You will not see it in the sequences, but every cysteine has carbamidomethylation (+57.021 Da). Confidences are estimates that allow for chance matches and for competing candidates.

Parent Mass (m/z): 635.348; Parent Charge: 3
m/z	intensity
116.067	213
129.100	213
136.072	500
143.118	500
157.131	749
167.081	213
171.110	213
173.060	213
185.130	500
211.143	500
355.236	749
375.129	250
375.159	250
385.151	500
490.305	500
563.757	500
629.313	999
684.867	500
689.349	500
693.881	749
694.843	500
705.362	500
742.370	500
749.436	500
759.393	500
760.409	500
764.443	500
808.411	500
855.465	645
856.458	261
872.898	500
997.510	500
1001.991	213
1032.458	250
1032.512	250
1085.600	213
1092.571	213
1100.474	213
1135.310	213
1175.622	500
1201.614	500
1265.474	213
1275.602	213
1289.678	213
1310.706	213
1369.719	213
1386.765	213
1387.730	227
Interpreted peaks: 749.436 is y6 | 1175.622 is y10 | 1289.678 is y11 +N | 1386.765 is y12 +P | 693.881 is y12^2 | 185.130 is b2 +AL | 355.236 is b4 +AV | 1369.719 is y12-NH3 | 684.867 is y12-H2O^2 | 157.131 is a2
Proposed peptide: ALAVYPNPTDILGIYQR
Certainty: 90%
Mods: none
Explained intensity: 25%
Bonds covered: 6 of 16
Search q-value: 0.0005
Precursor neutral mass: 1903.022 Da
Order not fixed by the main ion series: A1-L2, A3-V4, P8-I11, L12-R17

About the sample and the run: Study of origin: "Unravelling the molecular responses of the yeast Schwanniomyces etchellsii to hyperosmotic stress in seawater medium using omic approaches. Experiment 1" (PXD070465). Experimental condition: organism: Schwanniomyces etchellsii; strain: CECT 11406; material: yeast cells. The enzyme used for digestion was trypsin. Instrument: TripleTOF 6600+.